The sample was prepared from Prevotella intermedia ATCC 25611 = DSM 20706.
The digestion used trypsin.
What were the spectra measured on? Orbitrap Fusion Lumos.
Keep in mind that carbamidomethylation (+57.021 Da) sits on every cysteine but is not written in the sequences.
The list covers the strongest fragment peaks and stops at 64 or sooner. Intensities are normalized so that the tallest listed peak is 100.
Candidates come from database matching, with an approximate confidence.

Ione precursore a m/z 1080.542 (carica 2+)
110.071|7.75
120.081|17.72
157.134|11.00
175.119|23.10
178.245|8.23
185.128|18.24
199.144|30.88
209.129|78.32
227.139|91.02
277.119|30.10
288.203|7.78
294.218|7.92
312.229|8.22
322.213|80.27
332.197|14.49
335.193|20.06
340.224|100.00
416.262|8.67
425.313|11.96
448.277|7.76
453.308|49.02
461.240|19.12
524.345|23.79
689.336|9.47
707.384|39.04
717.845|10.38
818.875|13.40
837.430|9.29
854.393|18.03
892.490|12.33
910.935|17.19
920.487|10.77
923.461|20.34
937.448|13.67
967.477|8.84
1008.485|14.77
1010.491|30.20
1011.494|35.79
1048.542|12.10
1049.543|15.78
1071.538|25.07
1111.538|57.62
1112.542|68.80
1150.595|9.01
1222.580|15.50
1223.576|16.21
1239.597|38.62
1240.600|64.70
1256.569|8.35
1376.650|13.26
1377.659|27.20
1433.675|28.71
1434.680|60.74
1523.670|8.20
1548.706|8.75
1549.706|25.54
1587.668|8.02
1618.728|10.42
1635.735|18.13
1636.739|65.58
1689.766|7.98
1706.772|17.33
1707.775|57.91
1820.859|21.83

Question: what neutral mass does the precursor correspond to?
In daltons, 2159.069, from (m/z − 1.00728) × 2.

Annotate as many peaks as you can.
y1: 175.119
y2: 288.203
y3: 416.262
y6: 707.384
y8: 923.461
y9: 1010.491
y10: 1111.538
y11: 1239.597
y12: 1376.650
y13: 1433.675
y14: 1548.706
y15: 1635.735
y16: 1706.772
b10: 1049.543
b11: 1150.595
y11-NH3: 1222.580
precursor-H2O^2+: 1071.538
Imm-H: 110.071
Imm-F: 120.081
y9 isotope: 1011.494
y10 isotope: 1112.542
y11-NH3 isotope: 1223.576

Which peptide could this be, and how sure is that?
INILASDGHQTSSEGSFQIR - secure, 99%
Probable co-eluting peptide: AIFEIDSETM[Oxidation]AGSSEEISTK [z=2] - b2 185.128, b3 332.197, y3 335.193, y4 448.277, b4 461.240, y9 937.448, y10 1008.485, y12 1256.569, y15 1587.668